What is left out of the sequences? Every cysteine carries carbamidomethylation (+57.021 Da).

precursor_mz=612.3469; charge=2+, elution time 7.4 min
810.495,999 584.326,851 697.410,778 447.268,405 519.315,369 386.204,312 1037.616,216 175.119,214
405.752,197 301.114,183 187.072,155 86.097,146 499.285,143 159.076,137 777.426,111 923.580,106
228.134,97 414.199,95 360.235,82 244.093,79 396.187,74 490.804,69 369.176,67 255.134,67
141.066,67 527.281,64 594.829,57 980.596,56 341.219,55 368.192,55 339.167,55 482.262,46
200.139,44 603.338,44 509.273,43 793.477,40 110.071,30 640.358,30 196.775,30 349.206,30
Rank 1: GEGGILLHSGKR
P(correct): 99%
Mods: none; Elemental formula: C52H90N18O16; Calculated monoisotopic mass: 1222.6782 Da; Precursor error: +0.8 ppm; Bond coverage: 9 of 11; Protein: Fumarate reductase (SMACR_07424, A0A8S8ZMB7); Protein positions: 359-370; Measured neutral mass: 1222.679 Da; Order taken from the database: G1-E2, G10-K11
Explained peaks:
- Imm-L/I, 86.097
- Imm-H, 110.071
- a2, 159.076
- y1, 175.119
- b2, 187.072
- internal GGI, 228.134
- b3, 244.093
- b4, 301.114
- internal GGIL, 341.219
- y6++, 349.206
- y3, 360.235
- a5, 386.204
- b5-H2O, 396.187
- y7++, 405.752
- b5, 414.199
- y4, 447.268
- y9++, 490.804
- a6, 499.285
- b6-H2O, 509.273
- y10++, 519.315
- b6, 527.281
- y5, 584.326
- precursor-H2O++, 603.338
- y6, 697.410
- b8, 777.426
- y7, 810.495
- y8, 923.580
- y9, 980.596
- y10, 1037.616

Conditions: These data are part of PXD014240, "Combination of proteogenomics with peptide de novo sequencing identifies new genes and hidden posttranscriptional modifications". The material is from Sordaria macrospora. Digestion enzyme: trypsin.